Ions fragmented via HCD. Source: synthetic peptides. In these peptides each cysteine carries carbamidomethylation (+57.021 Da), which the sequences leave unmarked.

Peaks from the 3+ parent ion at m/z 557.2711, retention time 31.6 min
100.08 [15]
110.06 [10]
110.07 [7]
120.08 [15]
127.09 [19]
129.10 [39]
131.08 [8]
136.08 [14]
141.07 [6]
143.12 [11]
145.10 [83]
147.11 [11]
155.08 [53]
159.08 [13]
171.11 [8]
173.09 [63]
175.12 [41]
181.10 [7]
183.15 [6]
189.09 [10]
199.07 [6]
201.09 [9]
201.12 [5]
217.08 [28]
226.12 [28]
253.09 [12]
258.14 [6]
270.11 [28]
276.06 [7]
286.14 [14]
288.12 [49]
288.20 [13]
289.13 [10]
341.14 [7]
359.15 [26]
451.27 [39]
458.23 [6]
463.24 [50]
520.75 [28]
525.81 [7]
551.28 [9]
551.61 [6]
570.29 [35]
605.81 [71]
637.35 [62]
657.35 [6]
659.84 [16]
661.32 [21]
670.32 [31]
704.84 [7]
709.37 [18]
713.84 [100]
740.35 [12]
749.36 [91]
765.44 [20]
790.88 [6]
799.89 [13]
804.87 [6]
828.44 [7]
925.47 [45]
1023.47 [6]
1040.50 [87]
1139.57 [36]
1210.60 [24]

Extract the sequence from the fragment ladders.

Precursor m/z 557.2711 at 3+ works out to 1668.791 Da neutral mass.

We read the y series from the C-terminus, starting from water plus a proton (19.018):
y1 175.12: +156.10 = R
y2 288.20: +113.08 = L/I
y3 451.27: +163.07 = Y
y4 637.35: +186.08 = W
y5 765.44: +128.09 = K
y6 925.47: +160.03 = C(+57.02)
y7 1040.50: +115.03 = D
y8 1139.57: +99.07 = V
y9 1210.60: +71.03 = A
Final y -> MH+: 459.20 = residues left unassigned

That gives [459.20 Da]AVDCKWYLR; these steps do not settle the rest. Each L may be isoleucine.

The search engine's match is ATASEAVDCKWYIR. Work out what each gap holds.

459.20 = ATASE (calculated 459.197)
Calculated mass 1668.793 Da; observed 1668.791 Da.

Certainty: near certain, 99%
Ions assigned:
m/z 131.08: internal-AS-28
m/z 136.08: Y immonium
m/z 141.07: internal-AS-18
m/z 143.12: internal-AV-28
m/z 145.10: a2
m/z 155.08: b2-18
m/z 159.08: internal-AS
m/z 171.11: internal-AV
m/z 173.09: b2
m/z 175.12: y1
m/z 189.09: internal-SE-28
m/z 199.07: internal-SE-18
m/z 201.09: internal-EA
m/z 217.08: internal-SE
m/z 226.12: b3-18
m/z 270.11: internal-ASE-18
m/z 276.06: internal-DC
m/z 286.14: internal-AVD
m/z 288.12: internal-ASE
m/z 288.20: y2
m/z 289.13: internal-CK
m/z 359.15: internal-ASEA
m/z 451.27: y3
m/z 463.24: y6^2
m/z 520.75: y7^2
m/z 570.29: y8^2
m/z 605.81: y9^2
m/z 637.35: y4
m/z 661.32: y10-18^2
m/z 670.32: y10^2
m/z 704.84: y11-18^2
m/z 713.84: y11^2
m/z 740.35: y12-18^2
m/z 749.36: y12^2
m/z 765.44: y5
m/z 790.88: y13-18^2
m/z 799.89: y13^2
m/z 925.47: y6
m/z 1023.47: y7-17
m/z 1040.50: y7
m/z 1139.57: y8
m/z 1210.60: y9